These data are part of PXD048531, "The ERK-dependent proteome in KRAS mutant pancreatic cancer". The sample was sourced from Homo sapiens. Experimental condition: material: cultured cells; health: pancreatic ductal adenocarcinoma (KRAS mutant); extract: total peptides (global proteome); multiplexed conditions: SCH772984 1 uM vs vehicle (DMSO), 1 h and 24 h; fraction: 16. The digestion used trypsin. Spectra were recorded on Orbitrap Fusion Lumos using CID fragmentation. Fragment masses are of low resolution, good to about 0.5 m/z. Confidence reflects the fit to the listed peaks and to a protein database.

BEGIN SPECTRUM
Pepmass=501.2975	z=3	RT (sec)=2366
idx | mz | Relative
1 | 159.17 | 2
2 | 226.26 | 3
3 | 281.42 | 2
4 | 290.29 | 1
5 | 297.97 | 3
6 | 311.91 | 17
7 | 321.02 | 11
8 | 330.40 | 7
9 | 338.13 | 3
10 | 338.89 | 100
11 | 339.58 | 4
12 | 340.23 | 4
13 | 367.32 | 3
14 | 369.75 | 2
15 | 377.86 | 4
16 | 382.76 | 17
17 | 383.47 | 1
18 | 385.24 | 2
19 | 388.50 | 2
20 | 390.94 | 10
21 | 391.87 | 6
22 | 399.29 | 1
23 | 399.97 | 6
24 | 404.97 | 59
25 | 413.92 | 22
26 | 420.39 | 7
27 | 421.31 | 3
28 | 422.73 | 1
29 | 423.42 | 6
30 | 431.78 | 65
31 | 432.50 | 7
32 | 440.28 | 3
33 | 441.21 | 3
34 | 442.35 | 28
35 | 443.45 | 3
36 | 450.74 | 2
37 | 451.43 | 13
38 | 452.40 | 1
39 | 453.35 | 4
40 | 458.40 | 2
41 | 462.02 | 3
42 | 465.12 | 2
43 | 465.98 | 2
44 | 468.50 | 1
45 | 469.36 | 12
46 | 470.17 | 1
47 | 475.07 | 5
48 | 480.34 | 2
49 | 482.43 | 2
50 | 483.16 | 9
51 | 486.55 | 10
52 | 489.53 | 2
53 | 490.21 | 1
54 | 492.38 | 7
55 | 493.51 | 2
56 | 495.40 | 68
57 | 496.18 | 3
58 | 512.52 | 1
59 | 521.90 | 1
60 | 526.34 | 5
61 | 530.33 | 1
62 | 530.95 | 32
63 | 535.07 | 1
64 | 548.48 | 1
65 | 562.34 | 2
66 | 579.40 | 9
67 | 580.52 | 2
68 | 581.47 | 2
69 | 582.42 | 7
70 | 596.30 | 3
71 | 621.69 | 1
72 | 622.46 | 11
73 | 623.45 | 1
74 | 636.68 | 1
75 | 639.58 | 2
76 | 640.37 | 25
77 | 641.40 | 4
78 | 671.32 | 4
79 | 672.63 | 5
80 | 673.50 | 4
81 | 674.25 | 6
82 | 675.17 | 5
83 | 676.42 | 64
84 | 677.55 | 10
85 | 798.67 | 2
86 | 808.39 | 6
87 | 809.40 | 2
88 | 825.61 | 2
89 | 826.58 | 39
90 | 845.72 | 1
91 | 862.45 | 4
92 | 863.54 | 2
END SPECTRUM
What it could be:
1. (+304.21)-HPTWPQK(+304.21) | 99%
Molecular formula: C58[13C]14H110N14[15N]4O16; Theoretical neutral mass: 1500.8698 Da; Mass error: +0.6 ppm; Bond coverage: 5 of 6; Source protein: Collagen alpha-1(XVIII) chain (COL18A1, P39060); Protein positions: 1682-1688; Observed mass: 1500.871 Da
Ions assigned:
mz,ion
451.43,y1
579.40,y2
676.42,y3
338.89,y3++
862.45,y4
431.78,y4++
530.95,y6++
442.35,b1
640.37,b3
321.02,b3++
826.58,b4
413.92,b4++
526.34,b6++
622.46,b3-H2O
311.91,b3-H2O++
404.97,b4-H2O++
495.40,p-H2O+++
159.17,immonium W
443.45,b1 M+1
452.40,y1 M+1
580.52,y2 M+1
623.45,b3-H2O M+1
641.40,b3 M+1
677.55,y3 M+1
863.54,y4 M+1